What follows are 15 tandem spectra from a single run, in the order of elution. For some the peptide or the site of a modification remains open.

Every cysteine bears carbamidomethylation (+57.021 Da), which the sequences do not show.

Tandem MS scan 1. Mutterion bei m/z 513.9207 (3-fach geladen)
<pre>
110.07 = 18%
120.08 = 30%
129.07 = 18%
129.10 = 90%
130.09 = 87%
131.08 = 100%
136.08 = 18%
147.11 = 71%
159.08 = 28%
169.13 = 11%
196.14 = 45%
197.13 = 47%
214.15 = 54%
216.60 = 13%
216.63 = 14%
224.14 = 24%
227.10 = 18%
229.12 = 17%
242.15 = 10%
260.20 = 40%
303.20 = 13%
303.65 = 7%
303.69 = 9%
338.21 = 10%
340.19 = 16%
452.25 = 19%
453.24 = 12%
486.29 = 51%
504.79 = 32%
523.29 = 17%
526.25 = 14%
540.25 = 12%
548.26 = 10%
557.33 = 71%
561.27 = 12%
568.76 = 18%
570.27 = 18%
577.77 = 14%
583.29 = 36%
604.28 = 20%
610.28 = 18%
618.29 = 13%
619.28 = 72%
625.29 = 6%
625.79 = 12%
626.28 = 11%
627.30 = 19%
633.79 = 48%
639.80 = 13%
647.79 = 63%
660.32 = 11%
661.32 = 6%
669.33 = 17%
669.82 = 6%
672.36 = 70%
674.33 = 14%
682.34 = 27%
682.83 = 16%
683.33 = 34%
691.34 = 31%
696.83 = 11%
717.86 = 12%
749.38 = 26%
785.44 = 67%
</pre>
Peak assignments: no ion series assigned
Sequences that fit: no peptide assigned

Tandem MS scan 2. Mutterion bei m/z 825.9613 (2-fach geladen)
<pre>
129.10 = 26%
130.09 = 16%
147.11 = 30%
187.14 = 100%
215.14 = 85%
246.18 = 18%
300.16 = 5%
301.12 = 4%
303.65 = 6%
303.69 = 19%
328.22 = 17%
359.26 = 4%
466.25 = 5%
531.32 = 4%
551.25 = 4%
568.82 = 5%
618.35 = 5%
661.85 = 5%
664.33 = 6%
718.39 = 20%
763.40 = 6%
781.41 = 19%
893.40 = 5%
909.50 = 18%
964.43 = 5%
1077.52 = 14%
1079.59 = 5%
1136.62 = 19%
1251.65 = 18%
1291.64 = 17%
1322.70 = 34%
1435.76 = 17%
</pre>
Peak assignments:
- y1 +K, 147.11
- y2 +V, 246.18
- y3 +I, 359.26
- y5 +GD, 531.32
- y6 +S, 618.35
- y7 +Y, 781.41
- y8 +K, 909.50
- y10 +GI, 1079.59
- y11 +G, 1136.62
- y11 2+, 568.82
- y12 +D, 1251.65
- y13 +A, 1322.70
- y13 2+, 661.85
- y14 +I, 1435.76
- y14 2+, 718.39
- b2 +TI, 215.14
- b3 +I, 328.22
- b13, 1291.64
- y1-H2O, 129.10
- y1-NH3, 130.09
- y7-H2O, 763.40
- a2, 187.14
- internal IAD, 300.16
- internal ADGG, 301.12
Sequences that fit:
1) TIIADGGIKYSGDIVK picked at isotope +1 [99%]
Bonds covered: 12 of 15 | Protein's organism: Streptococcus mutans | Residues the ladder does not order: T1-I2, G7-I8, G12-D13

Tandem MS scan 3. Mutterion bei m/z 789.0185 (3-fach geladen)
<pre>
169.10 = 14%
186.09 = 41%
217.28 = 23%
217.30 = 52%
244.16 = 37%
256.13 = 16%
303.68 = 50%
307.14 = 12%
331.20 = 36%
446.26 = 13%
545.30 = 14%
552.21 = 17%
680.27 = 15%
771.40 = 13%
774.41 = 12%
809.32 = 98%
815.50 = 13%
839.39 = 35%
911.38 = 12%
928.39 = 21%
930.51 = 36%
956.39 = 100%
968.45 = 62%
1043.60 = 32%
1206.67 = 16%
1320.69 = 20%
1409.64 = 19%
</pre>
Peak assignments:
- y2 +PK, 244.16
- y3 +S, 331.20
- y5 +DV, 545.30
- y7 +YM, 839.39
- y8 +E, 968.45
- y13, 1409.64
- b5, 552.21
- b6 +Q, 680.27
- b7 +E, 809.32
- b8 +F, 956.39
- a8, 928.39
- internal PA, 169.10
- internal QG, 186.09
- internal PAS, 256.13
Sequences that fit:
1) HQGNN(deam)QEFPASSVEYMDVSPK [35%]
2) HQGN(deam)NQEFPASSVEYMDVSPK [30%]
3) HQ(deam)GNNQEFPASSVEYMDVSPK [20%]
Protein's organism: Streptococcus mutans

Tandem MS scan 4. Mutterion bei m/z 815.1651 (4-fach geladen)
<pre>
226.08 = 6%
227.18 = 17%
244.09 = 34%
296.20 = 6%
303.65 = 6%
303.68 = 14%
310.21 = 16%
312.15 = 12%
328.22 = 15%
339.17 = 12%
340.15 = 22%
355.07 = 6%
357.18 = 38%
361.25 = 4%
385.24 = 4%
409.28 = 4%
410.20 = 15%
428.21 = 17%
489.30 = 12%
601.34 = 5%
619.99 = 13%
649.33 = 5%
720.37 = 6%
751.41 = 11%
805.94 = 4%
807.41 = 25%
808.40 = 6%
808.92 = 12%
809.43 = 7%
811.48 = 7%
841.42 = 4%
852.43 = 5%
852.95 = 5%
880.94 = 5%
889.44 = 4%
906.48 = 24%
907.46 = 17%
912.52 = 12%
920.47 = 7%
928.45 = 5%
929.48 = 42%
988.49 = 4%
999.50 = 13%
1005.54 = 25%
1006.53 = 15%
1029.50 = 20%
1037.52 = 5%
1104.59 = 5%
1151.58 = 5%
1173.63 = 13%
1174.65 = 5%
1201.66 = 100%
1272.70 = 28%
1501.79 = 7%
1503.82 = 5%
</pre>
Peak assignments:
- y3 +TLK, 361.25
- y4 +Q, 489.30
- y7 +GHK, 811.48
- y8 +T, 912.52
- y10 +NF, 1173.63
- y11 +V, 1272.70
- y14 +GAT, 1501.79
- y14 2+, 751.41
- y15 2+ +N(deam), 808.92
- y16 2+ +S, 852.43
- y17 2+ +G, 880.94
- y18 2+ +P, 929.48
- y18 3+, 619.99
- b2 +LL, 227.18
- b3 +T, 328.22
- b31 3+, 1037.52
- y18-H2O 2+, 920.47
- y20-H2O 2+, 999.50
- b3-H2O, 310.21
- b4-H2O, 409.28
- internal N(deam)GA, 244.09
- internal LTVA, 385.24
Sequences that fit:
1) LLTVAGNSANNWGTPGSN(deam)GATVNFTGHKQTLK picked at isotope +1 [90%]
Bonds covered: 14 of 31 | Protein's organism: Streptococcus mutans | Residues the ladder does not order: V4-T14, G19-T21, N23-F24, G26-K28, T30-L31

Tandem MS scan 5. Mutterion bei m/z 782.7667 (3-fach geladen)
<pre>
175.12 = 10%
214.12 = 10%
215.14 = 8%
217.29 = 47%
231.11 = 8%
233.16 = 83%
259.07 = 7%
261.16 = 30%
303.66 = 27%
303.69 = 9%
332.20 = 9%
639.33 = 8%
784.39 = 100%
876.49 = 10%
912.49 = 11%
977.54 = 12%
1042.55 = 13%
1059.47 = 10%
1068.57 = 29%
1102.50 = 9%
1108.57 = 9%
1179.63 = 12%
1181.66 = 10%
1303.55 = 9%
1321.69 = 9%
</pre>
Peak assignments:
- y1 +R, 175.12
- y7, 784.39
- y8 +K, 912.49
- y10 +GV, 1068.57
- y11 +L, 1181.66
- y20 2+, 1042.55
- b2 +FI, 261.16
- b3 +A, 332.20
- a2, 233.16
Sequences that fit:
1) FIAAFKEDVAALGVKPATENPR picked at isotope +2 [90%]
Bonds covered: 7 of 21 | Protein's organism: Streptococcus mutans | Residues the ladder does not order: F1-I2, A4-A11, G13-V14, P16-P21

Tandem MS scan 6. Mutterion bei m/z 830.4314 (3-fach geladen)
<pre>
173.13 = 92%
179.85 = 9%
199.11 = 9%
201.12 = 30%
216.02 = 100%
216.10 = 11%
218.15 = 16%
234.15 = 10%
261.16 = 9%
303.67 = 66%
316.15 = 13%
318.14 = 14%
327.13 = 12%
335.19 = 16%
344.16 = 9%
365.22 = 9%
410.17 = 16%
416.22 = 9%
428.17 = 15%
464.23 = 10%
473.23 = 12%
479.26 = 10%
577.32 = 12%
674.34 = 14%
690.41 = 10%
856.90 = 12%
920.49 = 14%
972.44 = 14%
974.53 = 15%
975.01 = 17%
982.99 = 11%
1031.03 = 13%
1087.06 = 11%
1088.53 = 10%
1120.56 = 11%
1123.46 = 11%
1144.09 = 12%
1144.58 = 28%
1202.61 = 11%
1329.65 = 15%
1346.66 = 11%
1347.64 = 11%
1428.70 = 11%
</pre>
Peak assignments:
- y2 +AK, 218.15
- y3 +F, 365.22
- y4 +N, 479.26
- y17 2+, 975.01
- y19 2+ +SH, 1087.06
- y20 2+ +D, 1144.58
- b2 +TV, 201.12
- b3 +D, 316.15
- b15 2+, 856.90
- a2, 173.13
Sequences that fit:
1) TVDSHSQ(deam)LDRKESLDAILNFAK picked at isotope +1 [75%]
2) TVDSHSQLDRKESLDAILNFAK picked at isotope +2 [10%]
3) TVDSHSQLDRKESLDAILN(deam)FAK picked at isotope +1 [5%]
Protein's organism: Streptococcus mutans

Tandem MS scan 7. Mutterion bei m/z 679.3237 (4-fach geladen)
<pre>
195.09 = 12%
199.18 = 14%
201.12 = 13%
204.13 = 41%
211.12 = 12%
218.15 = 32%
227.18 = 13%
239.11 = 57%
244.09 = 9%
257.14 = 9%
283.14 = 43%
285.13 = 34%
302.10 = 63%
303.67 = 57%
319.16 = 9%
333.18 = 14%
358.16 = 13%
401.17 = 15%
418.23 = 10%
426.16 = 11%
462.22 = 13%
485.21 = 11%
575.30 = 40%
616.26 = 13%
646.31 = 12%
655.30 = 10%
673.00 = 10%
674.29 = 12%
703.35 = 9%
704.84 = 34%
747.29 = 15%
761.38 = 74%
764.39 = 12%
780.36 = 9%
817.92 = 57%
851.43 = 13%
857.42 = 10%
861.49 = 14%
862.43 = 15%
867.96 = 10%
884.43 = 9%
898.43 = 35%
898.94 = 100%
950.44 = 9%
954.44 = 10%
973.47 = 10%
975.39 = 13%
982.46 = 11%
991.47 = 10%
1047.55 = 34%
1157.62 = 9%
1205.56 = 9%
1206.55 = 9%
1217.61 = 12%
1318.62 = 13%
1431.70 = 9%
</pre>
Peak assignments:
- y2 +AK, 218.15
- y3 +D, 333.18
- y4 +E, 462.22
- y5 +L, 575.30
- y6 +W, 761.38
- y7 +T, 862.43
- b2 +HF, 285.13
- b4 +AE, 485.21
- b5 +M, 616.26
- b6 +M, 747.29
- b8 +NN, 975.39
- y2-NH3, 201.12
- y8-NH3, 973.47
- y20-NH3 2+, 1205.56
- a2, 257.14
Sequences that fit:
1) HFAEMMNNKNEVIYQTWLEDAK picked at isotope +3 [65%]
2) HFAEMMNNKN(deam)EVIYQTWLEDAK picked at isotope +2 [25%]
3) HFAEMMNNKNEVIYQ(deam)TWLEDAK picked at isotope +2 [5%]
Protein's organism: Streptococcus mutans

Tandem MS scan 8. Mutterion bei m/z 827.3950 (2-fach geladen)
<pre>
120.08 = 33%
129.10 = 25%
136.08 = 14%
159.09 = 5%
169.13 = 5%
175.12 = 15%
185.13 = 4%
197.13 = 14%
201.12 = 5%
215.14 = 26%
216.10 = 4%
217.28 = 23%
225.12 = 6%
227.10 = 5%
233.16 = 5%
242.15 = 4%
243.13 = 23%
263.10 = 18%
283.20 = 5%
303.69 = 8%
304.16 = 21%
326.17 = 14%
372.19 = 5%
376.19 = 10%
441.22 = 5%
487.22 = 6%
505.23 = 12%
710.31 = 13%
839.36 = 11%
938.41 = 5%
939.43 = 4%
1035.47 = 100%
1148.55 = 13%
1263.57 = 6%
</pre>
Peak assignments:
- y1 +R, 175.12
- y2 +E, 304.16
- y5 +YQD, 710.31
- y6 +E, 839.36
- y7 +V, 938.41
- y8 +P, 1035.47
- y9 +L, 1148.55
- y10 +D, 1263.57
- b2 +EL, 243.13
- b4 +FD, 505.23
- b2-H2O, 225.12
- b3-H2O, 372.19
- b4-H2O, 487.22
- a2, 215.14
- internal PV-CO, 169.13
- internal PV, 197.13
- internal FD, 263.10
- internal DLP, 326.17
- internal LFD, 376.19
- immonium F, 120.08
- immonium Y, 136.08
Sequences that fit:
1) ELFDLPVEYQDER picked at isotope +1 [99%]
Bonds covered: 9 of 12 | Protein's organism: Streptococcus mutans | Residues the ladder does not order: E1-L2, Y9-D11

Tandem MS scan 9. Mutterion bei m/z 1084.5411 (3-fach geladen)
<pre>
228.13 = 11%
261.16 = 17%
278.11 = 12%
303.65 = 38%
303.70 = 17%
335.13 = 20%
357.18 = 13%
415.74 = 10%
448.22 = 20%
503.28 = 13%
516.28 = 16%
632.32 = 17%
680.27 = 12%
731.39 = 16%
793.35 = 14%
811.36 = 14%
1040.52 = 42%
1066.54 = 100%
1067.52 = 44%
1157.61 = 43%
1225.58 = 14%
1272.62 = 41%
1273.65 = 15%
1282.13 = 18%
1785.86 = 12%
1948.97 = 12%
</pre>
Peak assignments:
- y2 +NK, 261.16
- y4 +EI, 503.28
- y5 +E, 632.32
- y6 +V, 731.39
- y11, 1157.61
- y12 +N(deam), 1272.62
- y18, 1948.97
- b4, 448.22
- b24 2+, 1225.58
- b21-H2O 2+, 1067.52
- internal GYN, 335.13
- internal NLE, 357.18
Sequences that fit:
1) IGYNLELSGDVAAYGQAEKN(deam)GANLAVEEINK [85%]
Bonds covered: 9 of 30 | Protein's organism: Streptococcus mutans | Residues the ladder does not order: I1-N4, L5-A13, Y14-K19, G21-L24, E28-I29, N30-K31

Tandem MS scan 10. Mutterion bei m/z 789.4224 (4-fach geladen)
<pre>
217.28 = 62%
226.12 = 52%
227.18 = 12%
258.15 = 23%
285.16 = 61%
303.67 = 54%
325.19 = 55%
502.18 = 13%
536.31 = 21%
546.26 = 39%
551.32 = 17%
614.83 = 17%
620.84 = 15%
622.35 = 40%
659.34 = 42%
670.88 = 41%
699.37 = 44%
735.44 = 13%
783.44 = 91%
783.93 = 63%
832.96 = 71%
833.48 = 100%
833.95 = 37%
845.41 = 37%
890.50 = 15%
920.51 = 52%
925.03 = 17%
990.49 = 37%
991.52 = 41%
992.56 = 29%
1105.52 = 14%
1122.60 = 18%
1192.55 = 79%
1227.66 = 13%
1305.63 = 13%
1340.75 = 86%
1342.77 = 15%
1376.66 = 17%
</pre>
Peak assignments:
- y4, 536.31
- y5 +Y, 699.37
- y7 +YQ, 990.49
- y8 +D, 1105.52
- y9 +S, 1192.55
- y10 +I, 1305.63
- y11 +A, 1376.66
- b3 +IGN, 285.16
- b9, 890.50
- b12 +ISH, 1227.66
- b13 +I, 1340.75
- b13 2+, 670.88
- b15 2+ +PQ, 783.44
- b16 2+ +V, 832.96
- b18 2+ +IA, 925.03
- y2-H2O, 258.15
- internal PQ, 226.12
- internal PQV, 325.19
Sequences that fit:
1) IGNHGQVLAISHIPQVIAISDYQYFIEK picked at isotope +1 [90%]
Bonds covered: 13 of 27 | Protein's organism: Streptococcus mutans | Residues the ladder does not order: I1-N3, H4-A9, I10-H12, P14-Q15, Y22-Q23, F25-K28

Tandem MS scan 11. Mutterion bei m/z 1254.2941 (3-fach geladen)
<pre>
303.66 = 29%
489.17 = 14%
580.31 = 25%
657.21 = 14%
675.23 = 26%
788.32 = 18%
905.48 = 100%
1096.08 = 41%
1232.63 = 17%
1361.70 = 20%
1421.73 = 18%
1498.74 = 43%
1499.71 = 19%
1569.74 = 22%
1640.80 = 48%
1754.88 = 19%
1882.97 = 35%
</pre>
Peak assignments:
- y4, 580.31
- y7 +PLD, 905.48
- y10 +DVI, 1232.63
- y11 +E, 1361.70
- y12 +H, 1498.74
- y14 +AA, 1640.80
- y19 2+, 1096.08
- b4-H2O, 489.17
- b6-H2O, 675.23
- b7-H2O, 788.32
Sequences that fit:
1) Q(deam)M(ox)ETGELIIYTSADPVLQIAAHEDVIPLDELYR picked at isotope +1 [40%]
2) QM(ox)ETGELIIYTSADPVLQIAAHEDVIPLDELYR picked at isotope +2 [20%]

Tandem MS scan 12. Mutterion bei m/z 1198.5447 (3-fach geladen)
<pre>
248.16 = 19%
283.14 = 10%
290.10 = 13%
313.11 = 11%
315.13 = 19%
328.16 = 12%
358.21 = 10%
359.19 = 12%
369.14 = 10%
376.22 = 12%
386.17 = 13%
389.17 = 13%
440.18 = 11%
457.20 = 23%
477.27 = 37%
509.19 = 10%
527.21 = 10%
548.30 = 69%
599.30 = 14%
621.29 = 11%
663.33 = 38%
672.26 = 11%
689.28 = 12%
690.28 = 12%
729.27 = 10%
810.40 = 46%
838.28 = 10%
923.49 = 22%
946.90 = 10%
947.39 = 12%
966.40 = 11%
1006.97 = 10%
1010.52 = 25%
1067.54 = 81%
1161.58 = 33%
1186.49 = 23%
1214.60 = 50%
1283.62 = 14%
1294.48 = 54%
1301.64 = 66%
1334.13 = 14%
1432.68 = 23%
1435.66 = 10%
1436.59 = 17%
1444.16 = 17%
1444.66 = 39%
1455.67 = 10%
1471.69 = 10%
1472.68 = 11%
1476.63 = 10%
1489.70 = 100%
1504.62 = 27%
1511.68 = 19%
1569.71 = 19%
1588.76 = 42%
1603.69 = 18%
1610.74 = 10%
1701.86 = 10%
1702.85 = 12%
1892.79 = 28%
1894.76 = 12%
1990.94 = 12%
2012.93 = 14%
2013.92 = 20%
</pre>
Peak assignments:
- y2 +TK, 248.16
- y3 +Q, 376.22
- y4 +T, 477.27
- y5 +A, 548.30
- y6 +D, 663.33
- y7 +F, 810.40
- y8 +L, 923.49
- y9 +S, 1010.52
- y10 +G, 1067.54
- y11 +F, 1214.60
- y12 +S, 1301.64
- y13 +M, 1432.68
- y14 +G, 1489.70
- y15 +V, 1588.76
- y16 +I, 1701.86
- y19 +SSD(na), 2012.93
- y19 2+, 1006.97
- y22 2+ +PIV, 1161.58
- y24 2+ +ED, 1283.62
- y25 2+ +T, 1334.13
- y27 2+ +GY, 1444.16
- b4, 328.16
- b5 +E, 457.20
- b18, 1892.79
- y3-H2O, 358.21
- y3-NH3, 359.19
- y11-NH3 2+, 599.30
- y14-H2O, 1471.69
- y14-NH3, 1472.68
- y27-NH3 2+, 1435.66
- b5-NH3, 440.18
- b6-NH3, 527.21
- b7-H2O, 689.28
- b7-NH3, 690.28
- internal ANE, 315.13
- internal AANE, 386.17
- internal PIVSSD(na), 621.29
- y27 2+ M+1, 1444.66
- y16 M+1, 1702.85
- y19 M+1, 2013.92
Sequences that fit:
1) AAANESYGYTEDPIVSSDIVGMSFGSLFDATQTK + a sodium ion in place of a proton (+21.982 Da) (site open) [90%]
Protein's organism: Streptococcus mutans

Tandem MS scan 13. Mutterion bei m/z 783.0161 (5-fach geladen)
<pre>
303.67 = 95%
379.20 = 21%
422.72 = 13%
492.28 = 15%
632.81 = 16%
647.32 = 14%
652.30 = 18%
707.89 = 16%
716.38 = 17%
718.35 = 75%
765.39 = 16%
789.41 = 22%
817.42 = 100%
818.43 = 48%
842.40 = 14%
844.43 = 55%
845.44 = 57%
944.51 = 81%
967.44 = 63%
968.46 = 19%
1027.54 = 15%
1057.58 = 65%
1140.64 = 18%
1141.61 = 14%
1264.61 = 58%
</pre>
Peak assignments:
- y5, 652.30
- y6 +I, 765.39
- y8 +SD, 967.44
- y11 +PSL, 1264.61
- y11 2+, 632.81
- b5, 647.32
- b6 +A, 718.35
- b7 +V, 817.42
- b9 +PL, 1027.54
- b10 +L, 1140.64
- b25 3+, 944.51
Sequences that fit:
1) VRD(me)FDAVPLLVDIFDQGKLVYTQPSLSDIQDYAR [15%]
2) VRDFD(me)AVPLLVDIFDQGKLVYTQPSLSDIQDYAR [15%]
3) VR(me)DFDAVPLLVDIFDQGKLVYTQPSLSDIQDYAR [5%]

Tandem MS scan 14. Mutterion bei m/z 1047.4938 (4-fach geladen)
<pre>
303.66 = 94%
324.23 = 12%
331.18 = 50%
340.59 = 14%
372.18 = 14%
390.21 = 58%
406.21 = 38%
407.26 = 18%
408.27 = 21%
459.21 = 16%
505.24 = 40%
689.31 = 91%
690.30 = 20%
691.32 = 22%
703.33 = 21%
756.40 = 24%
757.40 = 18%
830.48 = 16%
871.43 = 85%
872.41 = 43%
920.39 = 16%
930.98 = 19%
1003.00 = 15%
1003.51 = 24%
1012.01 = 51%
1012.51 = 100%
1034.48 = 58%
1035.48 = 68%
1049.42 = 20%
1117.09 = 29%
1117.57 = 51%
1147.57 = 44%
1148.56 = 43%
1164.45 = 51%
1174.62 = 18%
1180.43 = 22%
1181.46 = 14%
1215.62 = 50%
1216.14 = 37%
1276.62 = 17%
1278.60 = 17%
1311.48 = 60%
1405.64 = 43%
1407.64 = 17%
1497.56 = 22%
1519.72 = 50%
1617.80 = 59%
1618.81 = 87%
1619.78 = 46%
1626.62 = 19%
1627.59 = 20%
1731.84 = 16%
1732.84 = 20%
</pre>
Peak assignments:
- y3 +GWK, 390.21
- y4 +D, 505.24
- y5 +W, 691.32
- y7 +ND, 920.39
- y8 +E, 1049.42
- y9 +D, 1164.45
- y10 +M(ox), 1311.48
- y12 +DA, 1497.56
- y13 +E, 1626.62
- b7, 756.40
- b8 +D, 871.43
- b9 +Y, 1034.48
- b10 +I, 1147.57
- b11 +E, 1276.62
- b12 +E, 1405.64
- b12 2+, 703.33
- b14 +LV, 1617.80
- b15 +N, 1731.84
- b17 2+ +KY, 1012.01
- b19 2+ +PI, 1117.09
- b17-H2O 2+, 1003.00
- b17-NH3 2+, 1003.51
- b21-NH3 2+, 1215.62
- internal PII, 324.23
- internal IEE, 372.18
- internal NKY, 406.21
- b17 2+ M+1, 1012.51
- b9 M+1, 1035.48
- b14 M+1, 1618.81
- b15 M+1, 1732.84
Sequences that fit:
1) RSAAEQIDYIEELVNKYPIITIEDAM(ox)DENDWDGWK picked at isotope +1 [40%]
2) RSAAEQIDYIEELVN(deam)KYPIITIEDAM(ox)DENDWDGWK [40%]

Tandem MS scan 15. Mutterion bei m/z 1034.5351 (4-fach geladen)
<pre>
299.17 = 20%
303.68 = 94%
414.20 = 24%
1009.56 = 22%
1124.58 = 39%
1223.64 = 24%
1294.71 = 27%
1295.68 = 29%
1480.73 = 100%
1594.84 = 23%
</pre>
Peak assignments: no ion series assigned
Sequences that fit: unknown

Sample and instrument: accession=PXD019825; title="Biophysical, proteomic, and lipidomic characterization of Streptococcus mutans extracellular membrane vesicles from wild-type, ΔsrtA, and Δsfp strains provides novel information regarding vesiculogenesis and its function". The origin of the sample is Streptococcus mutans serotype C. Sample conditions: material: cytoplasmic membrane; medium: Terleckyj defined medium; genotype: wild type. The protein sample was treated with trypsin for digestion. Measured on Q Exactive HF.